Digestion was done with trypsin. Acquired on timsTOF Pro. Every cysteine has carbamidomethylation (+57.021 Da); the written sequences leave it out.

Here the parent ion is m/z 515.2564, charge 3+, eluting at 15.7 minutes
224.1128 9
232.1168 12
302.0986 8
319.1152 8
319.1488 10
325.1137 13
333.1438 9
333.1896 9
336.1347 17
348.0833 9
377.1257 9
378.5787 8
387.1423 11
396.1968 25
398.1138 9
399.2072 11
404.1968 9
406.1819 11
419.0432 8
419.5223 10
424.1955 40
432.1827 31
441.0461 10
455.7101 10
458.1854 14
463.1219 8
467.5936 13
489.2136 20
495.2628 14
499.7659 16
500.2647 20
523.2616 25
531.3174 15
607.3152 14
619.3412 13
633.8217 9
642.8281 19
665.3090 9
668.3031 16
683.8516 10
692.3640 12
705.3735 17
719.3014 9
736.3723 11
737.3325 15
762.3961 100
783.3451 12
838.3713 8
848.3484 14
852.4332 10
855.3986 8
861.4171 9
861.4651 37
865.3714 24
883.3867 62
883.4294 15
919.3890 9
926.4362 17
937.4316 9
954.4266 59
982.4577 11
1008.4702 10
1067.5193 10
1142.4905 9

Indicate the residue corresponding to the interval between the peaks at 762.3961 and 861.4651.
Difference 99.0690, in line with valine (V) (residue mass 99.0684).

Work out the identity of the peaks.
y5 (531.3174), y7 +SS (705.3735), y8 +G (762.3961), y9 +V (861.4651), y10++ +H (499.7659), y12++ +TN (607.3152), y13++ +A (642.8281), y14++ +V (692.3640), b4 (432.1827), b11 (1142.4905), y13-H2O++ (633.8217), y14-NH3++ (683.8516), b6-H2O++ (333.1438), a4 (404.1968), int. ATNH (424.1955)

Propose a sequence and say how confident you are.
- CVATNHVGSSEALAK 99%

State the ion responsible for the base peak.
At m/z 762.3961: y8, corresponding to the last 8 residues (GSSEALAK), charge 1+.